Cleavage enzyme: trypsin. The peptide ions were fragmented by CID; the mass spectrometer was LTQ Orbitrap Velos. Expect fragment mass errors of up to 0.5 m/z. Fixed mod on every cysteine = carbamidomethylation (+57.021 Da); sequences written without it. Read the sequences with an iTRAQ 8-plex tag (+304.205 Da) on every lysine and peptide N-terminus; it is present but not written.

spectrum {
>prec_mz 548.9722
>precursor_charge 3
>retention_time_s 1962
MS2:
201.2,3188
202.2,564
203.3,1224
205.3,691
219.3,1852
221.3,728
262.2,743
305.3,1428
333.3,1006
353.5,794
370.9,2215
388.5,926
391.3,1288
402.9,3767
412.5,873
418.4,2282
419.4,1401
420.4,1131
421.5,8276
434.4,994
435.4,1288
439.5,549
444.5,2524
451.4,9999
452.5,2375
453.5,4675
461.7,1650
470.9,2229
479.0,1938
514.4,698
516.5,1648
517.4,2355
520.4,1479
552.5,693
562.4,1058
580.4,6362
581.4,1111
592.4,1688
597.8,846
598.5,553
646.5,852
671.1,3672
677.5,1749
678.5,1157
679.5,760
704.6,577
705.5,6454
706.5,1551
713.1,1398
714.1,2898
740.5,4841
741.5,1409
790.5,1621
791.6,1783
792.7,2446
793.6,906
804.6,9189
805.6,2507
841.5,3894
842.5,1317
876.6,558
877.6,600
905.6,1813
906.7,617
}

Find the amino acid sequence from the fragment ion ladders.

The 3+ precursor at m/z 548.9722 corresponds to a neutral mass of 1643.895 Da.

y series read C-terminus first; origin at water plus a proton (19.018):
y1 451.4: +432.4 = K(+304.21)
y2 580.4: +129.0 = E
y3 740.5: +160.1 = C(+57.02)
y4 841.5: +101.0 = T
Remaining mass between the last y ion and MH+: 803.4 = a stretch of undetermined residues

b fragments, read from the N-terminus, starting with one proton (1.007):
b 592.4: +591.4 = a mass that would fit M + R, or T + W, after taking off the terminal +304.21
b 705.5: +113.1 = L/I
b 804.6: +99.1 = V
b 905.6: +101.0 = T
Whole peptide (MH+, less water) minus the last b ion: 721.3 = a stretch of undetermined residues

Sequence with mass gaps: {591.4}LVTCEK. Mass does not tell L from I, so L stands for either.

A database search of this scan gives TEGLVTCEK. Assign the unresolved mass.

591.4 Da is [+304.2054]-TEG, whose residues add up to 591.317.
Peptide mass: 1643.901 Da (calculated).

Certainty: 99%
Fragment matches:
451.4  y1
580.4  y2
740.5  y3
370.9  y3^2+
841.5  y4
421.5  y4^2+
470.9  y5^2+
592.4  b3
705.5  b4
353.5  b4^2+
804.6  b5
402.9  b5^2+
905.6  b6
453.5  b6^2+
434.4  y1-NH3
562.4  y2-H2O
517.4  b2-H2O
444.5  b6-H2O^2+
452.5  y1 isotope
581.4  y2 isotope
706.5  b4 isotope
741.5  y3 isotope
805.6  b5 isotope
842.5  y4 isotope
906.7  b6 isotope